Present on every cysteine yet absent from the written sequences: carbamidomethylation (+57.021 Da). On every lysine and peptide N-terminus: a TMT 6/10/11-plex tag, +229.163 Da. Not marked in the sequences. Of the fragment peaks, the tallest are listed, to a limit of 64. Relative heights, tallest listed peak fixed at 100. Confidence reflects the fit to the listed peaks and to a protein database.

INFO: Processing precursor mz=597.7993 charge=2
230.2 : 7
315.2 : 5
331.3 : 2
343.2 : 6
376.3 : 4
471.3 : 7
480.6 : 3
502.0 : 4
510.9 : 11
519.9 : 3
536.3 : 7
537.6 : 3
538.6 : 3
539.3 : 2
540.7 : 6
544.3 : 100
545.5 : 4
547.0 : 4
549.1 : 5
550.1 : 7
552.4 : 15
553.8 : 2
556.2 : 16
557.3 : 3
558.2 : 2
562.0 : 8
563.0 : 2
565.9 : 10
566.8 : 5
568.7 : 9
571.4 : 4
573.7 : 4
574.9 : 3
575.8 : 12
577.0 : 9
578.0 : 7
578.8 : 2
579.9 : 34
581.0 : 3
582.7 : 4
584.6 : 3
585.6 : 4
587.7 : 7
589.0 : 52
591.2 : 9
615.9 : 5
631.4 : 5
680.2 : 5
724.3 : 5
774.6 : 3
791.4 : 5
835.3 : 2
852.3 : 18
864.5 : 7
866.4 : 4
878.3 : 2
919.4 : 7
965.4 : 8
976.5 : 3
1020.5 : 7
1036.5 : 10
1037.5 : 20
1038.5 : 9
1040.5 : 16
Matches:
  IQCCQTR	firm, 99%
Monoisotopic mass: 1193.5848 Da
Share of listed intensity explained: 21%
Bond coverage: 6 of 6
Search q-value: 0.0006
Source protein: Ubiquitin carboxyl-terminal hydrolase 13 (USP13, Q92995)
Residues: 481-487
Species: Homo sapiens
Neutral mass: 1193.584 Da
Order not fixed by the main ion series: none
Marked peaks:
724.3,y5
852.3,y6
343.2,b1
471.3,b2
631.4,b3
791.4,b4
919.4,b5
1020.5,b6
835.3,y6-NH3
315.2,a1
589.0,precursor-H2O(2+)

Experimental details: The sample was obtained from Homo sapiens. Sample conditions: fraction: 18. The digesting enzyme was trypsin. Note that the data were acquired on Orbitrap Fusion Lumos with CID fragmentation. Fragment tolerance: 0.5 m/z.